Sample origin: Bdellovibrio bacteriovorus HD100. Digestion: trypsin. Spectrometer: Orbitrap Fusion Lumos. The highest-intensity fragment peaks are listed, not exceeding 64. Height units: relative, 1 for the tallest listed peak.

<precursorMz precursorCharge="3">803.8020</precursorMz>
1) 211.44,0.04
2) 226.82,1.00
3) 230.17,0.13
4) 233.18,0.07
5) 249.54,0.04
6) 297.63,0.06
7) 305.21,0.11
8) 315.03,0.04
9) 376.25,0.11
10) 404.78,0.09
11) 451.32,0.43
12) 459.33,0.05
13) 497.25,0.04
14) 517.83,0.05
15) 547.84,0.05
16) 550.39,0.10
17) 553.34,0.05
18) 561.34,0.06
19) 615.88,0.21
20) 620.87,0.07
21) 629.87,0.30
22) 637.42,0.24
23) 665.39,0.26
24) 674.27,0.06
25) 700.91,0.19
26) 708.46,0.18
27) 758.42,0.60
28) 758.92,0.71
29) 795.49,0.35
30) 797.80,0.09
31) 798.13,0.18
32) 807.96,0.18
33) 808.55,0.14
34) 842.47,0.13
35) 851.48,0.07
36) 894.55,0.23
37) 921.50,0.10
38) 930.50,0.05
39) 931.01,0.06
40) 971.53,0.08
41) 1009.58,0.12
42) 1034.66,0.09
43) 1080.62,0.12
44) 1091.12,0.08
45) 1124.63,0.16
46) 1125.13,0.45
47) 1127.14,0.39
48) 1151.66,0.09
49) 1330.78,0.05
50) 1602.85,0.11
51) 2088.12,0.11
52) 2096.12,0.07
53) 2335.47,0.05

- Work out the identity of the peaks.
  305.21 is tag ion, 376.25 is b1, 404.78 is b2²⁺, 451.32 is y1, 517.83 is b4²⁺, 550.39 is y2, 561.34 is b5²⁺, 620.87 is b6-H2O²⁺, 629.87 is b6²⁺, 637.42 is y3, 665.39 is b7²⁺, 700.91 is b8²⁺, 708.46 is y4, 758.42 is b9²⁺, 758.92 is b9²⁺ M+1, 795.49 is y5, 797.80 is precursor-H2O³⁺, 798.13 is precursor-NH3³⁺, 807.96 is b10²⁺, 808.55 is b2, 842.47 is b11-H2O²⁺, 851.48 is b11²⁺, 894.55 is y6, 921.50 is b13-H2O²⁺, 930.50 is b13²⁺, 931.01 is b13²⁺ M+1, 971.53 is b14-NH3²⁺, 1009.58 is y7, 1080.62 is y8, 1151.66 is y9

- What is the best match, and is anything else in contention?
  [TMTpro]-AK[TMTpro]PESHAADVSASVK[TMTpro]
Certainty: firm
Other possibilities: none

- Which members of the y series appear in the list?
  y1, y2, y3, y4, y5, y6, y7, y8 and y9.

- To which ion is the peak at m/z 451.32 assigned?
  Peak m/z 451.32 -> y1: the last residue (K), charge 1+.